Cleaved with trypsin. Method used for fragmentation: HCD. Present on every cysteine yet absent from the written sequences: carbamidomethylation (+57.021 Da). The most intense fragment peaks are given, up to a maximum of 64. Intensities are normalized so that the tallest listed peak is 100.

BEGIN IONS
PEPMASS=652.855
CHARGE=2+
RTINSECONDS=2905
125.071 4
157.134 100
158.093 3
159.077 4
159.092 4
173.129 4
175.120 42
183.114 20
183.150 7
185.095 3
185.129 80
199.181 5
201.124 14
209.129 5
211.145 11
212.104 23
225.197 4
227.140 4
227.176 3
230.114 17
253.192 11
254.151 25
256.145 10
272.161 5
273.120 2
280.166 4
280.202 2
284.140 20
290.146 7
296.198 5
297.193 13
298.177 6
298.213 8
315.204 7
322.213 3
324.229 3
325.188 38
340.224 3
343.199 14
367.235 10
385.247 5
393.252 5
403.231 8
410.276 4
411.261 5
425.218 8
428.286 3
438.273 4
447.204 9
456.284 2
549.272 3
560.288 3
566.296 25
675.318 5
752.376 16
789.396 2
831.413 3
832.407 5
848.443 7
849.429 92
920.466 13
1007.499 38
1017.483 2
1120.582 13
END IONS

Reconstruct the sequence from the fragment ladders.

Precursor record: m/z 652.855 | charge 2+ | neutral mass 1303.695 Da.

y fragments, read from the C-terminus, starting with one water and one proton (19.018):
y1 175.120: +156.102 = R
y2 290.146: +115.026 = tentatively D
y3 403.231: +113.085 = L/I
y4 566.296: +163.065 = Y
y5 752.376: +186.080 = W
y6 849.429: +97.053 = P
y7 920.466: +71.037 = A
y8 1007.499: +87.033 = S
y9 1120.582: +113.083 = L/I
From the end of the y ladder to the whole peptide (MH+): 184.12 = maybe A + L/I; order not shown

From the N-terminus, the b series, with one proton (1.007) as its origin:
b2 185.129: +184.122 = maybe A + L/I; order not shown
b3 298.213: +113.084 = L/I
b4 385.247: +87.034 = S
b5 456.284: +71.037 = A

These steps get as far as {184.122}LSAPWYL{115.026}R, leaving the gaps open. L stands for leucine or isoleucine, which have the same mass.

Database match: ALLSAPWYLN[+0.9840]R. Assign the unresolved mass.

AL accounts for the 184.122 gap (calc. 184.121).
N[+0.9840] accounts for the 115.026 gap (calc. 115.027).
The peptide's calculated mass is 1303.692 Da.

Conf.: 0.99
Fragment assignments: 175.120 -> y_1 | 290.146 -> y_2 | 403.231 -> y_3 | 566.296 -> y_4 | 752.376 -> y_5 | 849.429 -> y_6 | 425.218 -> y_6++ | 920.466 -> y_7 | 1007.499 -> y_8 | 1120.582 -> y_9 | 185.129 -> b_2 | 298.213 -> b_3 | 385.247 -> b_4 | 456.284 -> b_5 | 158.093 -> y_1-NH3 | 273.120 -> y_2-NH3 | 549.272 -> y_4-NH3 | 832.407 -> y_6-NH3 | 280.202 -> b_3-H2O | 367.235 -> b_4-H2O | 438.273 -> b_5-H2O | 157.134 -> a_2 | 428.286 -> a_5 | 159.077 -> int(SA) | 173.129 -> int(LS-CO) | 183.114 -> int(LS-H2O) | 199.181 -> int(LL-CO) | 201.124 -> int(LS) | 227.176 -> int(LL) | 254.151 -> int(LSA-H2O) | 256.145 -> int(PW-CO) | 272.161 -> int(LSA) | 284.140 -> int(PW) | 447.204 -> int(PWY) | 560.288 -> int(PWYL) | 675.318 -> int(PWYLN[+0.9840]) | 159.092 -> W immonium